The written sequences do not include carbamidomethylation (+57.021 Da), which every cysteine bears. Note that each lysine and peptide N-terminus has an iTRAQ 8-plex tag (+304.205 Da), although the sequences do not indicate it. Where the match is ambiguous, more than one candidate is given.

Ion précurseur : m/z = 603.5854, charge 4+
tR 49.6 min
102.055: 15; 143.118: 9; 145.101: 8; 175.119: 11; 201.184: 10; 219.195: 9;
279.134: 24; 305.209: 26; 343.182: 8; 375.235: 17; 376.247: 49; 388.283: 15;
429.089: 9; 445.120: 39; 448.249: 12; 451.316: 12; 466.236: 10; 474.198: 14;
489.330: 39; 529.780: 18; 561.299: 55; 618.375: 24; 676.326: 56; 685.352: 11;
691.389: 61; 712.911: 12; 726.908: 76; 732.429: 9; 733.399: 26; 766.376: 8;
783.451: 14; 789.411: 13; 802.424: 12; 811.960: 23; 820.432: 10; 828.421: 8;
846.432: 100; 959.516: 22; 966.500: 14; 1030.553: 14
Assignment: ALEDSEKALGLDGESIR (secure, 99%)
Molecular formula: C89[13C]14H175N27[15N]2O36 | Mass error: -1.7 ppm | Bonds covered: 13 of 16 | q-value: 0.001 | Protein: Zinc finger CCCH-type containing 7B (Zc3h7b, A0ABK0L6W0) | Protein positions: 111-127 | Order taken from the database: E6-K7, G13-E14, S15-I16
Annotated peaks:
102.055: 15 (imm. E); 143.118: 9 (?); 145.101: 8 (?); 175.119: 11 (y1); 201.184: 10 (?); 219.195: 9 (?);
279.134: 24 (?); 305.209: 26 (tag ion); 343.182: 8 (?); 375.235: 17 (y3); 376.247: 49 (b1); 388.283: 15 (?);
429.089: 9 (?); 445.120: 39 (?); 448.249: 12 (?); 451.316: 12 (?); 466.236: 10 (?); 474.198: 14 (?);
489.330: 39 (b2); 529.780: 18 (?); 561.299: 55 (y5); 618.375: 24 (b3); 676.326: 56 (y6); 685.352: 11 (?);
691.389: 61 (b7²⁺); 712.911: 12 (?); 726.908: 76 (b8²⁺); 732.429: 9 (?); 733.399: 26 (b4); 766.376: 8 (?);
783.451: 14 (b9²⁺); 789.411: 13 (y7); 802.424: 12 (b5-H2O); 811.960: 23 (b10²⁺); 820.432: 10 (b5); 828.421: 8 (y8-H2O);
846.432: 100 (y8); 959.516: 22 (y9); 966.500: 14 (?); 1030.553: 14 (y10)

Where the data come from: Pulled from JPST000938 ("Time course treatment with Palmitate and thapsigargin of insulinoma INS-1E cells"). Material from Rattus rattus was analysed. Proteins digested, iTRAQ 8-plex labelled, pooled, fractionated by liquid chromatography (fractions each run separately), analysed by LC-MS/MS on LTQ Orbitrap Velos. The proteins underwent trypsin digestion. The spectra come from LTQ Orbitrap Velos, and fragmentation was by HCD.